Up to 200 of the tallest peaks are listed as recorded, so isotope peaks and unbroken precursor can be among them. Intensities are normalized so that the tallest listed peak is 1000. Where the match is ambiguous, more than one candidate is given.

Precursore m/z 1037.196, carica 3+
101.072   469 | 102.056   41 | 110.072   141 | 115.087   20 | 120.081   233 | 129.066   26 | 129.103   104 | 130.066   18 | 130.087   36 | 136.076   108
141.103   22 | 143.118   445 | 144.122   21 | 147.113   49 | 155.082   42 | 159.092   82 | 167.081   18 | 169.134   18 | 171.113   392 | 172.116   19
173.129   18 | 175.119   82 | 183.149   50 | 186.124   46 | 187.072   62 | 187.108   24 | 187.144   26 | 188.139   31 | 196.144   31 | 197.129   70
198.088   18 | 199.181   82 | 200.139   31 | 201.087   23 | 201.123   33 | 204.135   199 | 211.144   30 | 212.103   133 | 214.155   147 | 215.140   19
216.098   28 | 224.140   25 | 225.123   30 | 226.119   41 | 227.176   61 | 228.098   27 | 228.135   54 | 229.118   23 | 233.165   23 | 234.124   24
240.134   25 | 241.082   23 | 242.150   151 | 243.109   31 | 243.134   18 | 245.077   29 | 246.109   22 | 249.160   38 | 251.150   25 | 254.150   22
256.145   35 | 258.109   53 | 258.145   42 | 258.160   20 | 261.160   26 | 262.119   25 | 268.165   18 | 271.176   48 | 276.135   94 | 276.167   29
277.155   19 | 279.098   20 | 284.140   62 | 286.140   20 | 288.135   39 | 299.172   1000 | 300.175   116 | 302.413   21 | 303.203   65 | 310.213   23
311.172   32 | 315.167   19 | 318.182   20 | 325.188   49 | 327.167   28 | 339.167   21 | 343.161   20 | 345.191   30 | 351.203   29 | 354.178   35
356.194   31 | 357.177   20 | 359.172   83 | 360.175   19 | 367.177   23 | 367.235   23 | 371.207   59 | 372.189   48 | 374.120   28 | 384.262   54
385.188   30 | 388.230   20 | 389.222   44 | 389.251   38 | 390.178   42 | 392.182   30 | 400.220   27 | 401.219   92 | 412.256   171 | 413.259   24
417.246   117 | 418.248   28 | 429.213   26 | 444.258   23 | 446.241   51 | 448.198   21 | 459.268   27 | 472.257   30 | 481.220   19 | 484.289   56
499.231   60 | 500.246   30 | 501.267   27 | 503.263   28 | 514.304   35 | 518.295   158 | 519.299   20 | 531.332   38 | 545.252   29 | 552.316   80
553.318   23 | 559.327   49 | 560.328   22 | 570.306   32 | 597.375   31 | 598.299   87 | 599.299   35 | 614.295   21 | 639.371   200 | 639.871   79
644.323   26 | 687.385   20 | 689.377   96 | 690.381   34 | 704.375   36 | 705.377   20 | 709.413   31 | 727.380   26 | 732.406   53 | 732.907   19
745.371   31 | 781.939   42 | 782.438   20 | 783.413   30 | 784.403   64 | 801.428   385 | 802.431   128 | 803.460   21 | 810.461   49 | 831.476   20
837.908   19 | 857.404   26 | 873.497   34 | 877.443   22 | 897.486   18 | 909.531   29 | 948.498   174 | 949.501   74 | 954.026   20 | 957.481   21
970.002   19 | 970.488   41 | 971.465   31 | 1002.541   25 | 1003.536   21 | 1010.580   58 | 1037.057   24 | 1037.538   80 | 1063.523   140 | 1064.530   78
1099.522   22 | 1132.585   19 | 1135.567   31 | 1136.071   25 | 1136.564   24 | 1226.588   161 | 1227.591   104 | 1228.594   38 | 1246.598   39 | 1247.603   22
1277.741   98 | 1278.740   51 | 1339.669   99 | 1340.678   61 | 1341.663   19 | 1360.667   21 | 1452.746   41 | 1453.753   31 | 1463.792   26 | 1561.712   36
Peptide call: GIQIFQNLDEEK(+114.04)QLLYDFPWTNVGK (prob. 0.99)
Calculated mass: 3108.5557 Da
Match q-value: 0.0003
From protein: FERM domain-containing protein 6 (FRMD6, Q96NE9)
Observed mass: 3108.566 Da
Marked peaks: 147.113 = y1, 204.135 = y2, 303.203 = y3, 417.246 = y4, 518.295 = y5, 704.375 = y6, 401.219 = y7 2+, 948.498 = y8, 1063.523 = y9, 1226.588 = y10, 1339.669 = y11, 1452.746 = y12, 171.113 = b2, 299.172 = b3, 412.256 = b4, 559.327 = b5, 687.385 = b6, 801.428 = b7, 129.103 = y1-H2O, 130.087 = y1-NH3, 186.124 = y2-H2O, 187.108 = y2-NH3, 400.220 = y4-NH3, 501.267 = y5-NH3, 783.413 = b7-H2O, 784.403 = b7-NH3, 897.486 = b8-NH3, 877.443 = b14-NH3 2+, 143.118 = a2, 271.176 = a3, 384.262 = a4, 531.332 = a5, 198.088 = TN-H2O internal, 199.181 = LL-CO internal, 200.139 = NL-CO internal, 201.123 = LD-CO internal, 214.155 = IQ-CO internal, 216.098 = TN internal, 227.176 = LL internal, 228.135 = NL internal, 229.118 = LD internal, 233.165 = IF-CO internal, 242.150 = IQ internal, 243.109 = QN internal, 245.077 = DE internal, 249.160 = LY-CO internal, 256.145 = PW-CO internal, 261.160 = IF internal, 276.135 = FQ internal, 277.155 = LY internal, 279.098 = YD internal, 284.140 = PW internal, 288.135 = WT internal, 315.167 = TNV internal, 343.161 = NLD internal, 354.178 = EK(+114.04)-H2O internal, 356.194 = QNL internal, 367.177 = PWT-H2O internal, 371.207 = K(+114.04)Q internal, 372.189 = EK(+114.04) internal, 374.120 = DEE internal, 385.188 = PWT internal, 389.222 = QIF internal, 390.178 = FQN internal, 392.182 = LYD internal, 484.289 = K(+114.04)QL internal, 499.231 = PWTN internal, 500.246 = EK(+114.04)Q internal, 503.263 = IFQN internal, 597.375 = K(+114.04)QLL internal, 598.299 = PWTNV internal, 101.072 = Q immonium, 102.056 = E immonium, 120.081 = F immonium, 136.076 = Y immonium, 159.092 = W immonium, 144.122 = a2 M+1, 172.116 = b2 M+1, 300.175 = b3 M+1, 413.259 = b4 M+1, 418.248 = y4 M+1, 519.299 = y5 M+1, 560.328 = b5 M+1, 599.299 = PWTNV internal M+1, 705.377 = y6 M+1, 802.431 = b7 M+1, 949.501 = y8 M+1, 1064.530 = y9 M+1, 1227.591 = y10 M+1, 1228.594 = y10 M+2, 1340.678 = y11 M+1, 1453.753 = y12 M+1

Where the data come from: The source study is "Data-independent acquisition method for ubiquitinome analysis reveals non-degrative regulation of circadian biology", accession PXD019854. The analysed material came from Homo sapiens. Recorded for this sample: strain: U2OS; material: cells; treatment: MG132 (proteasome inhibitor); dose: 10 µM; time: 4 h; medium: DMEM with 10% fetal bovine serum; extract: diGly (K-ε-GG) antibody enrichment; fraction: pool P2. Enzyme: trypsin. How were the spectra acquired? On Q Exactive, using HCD.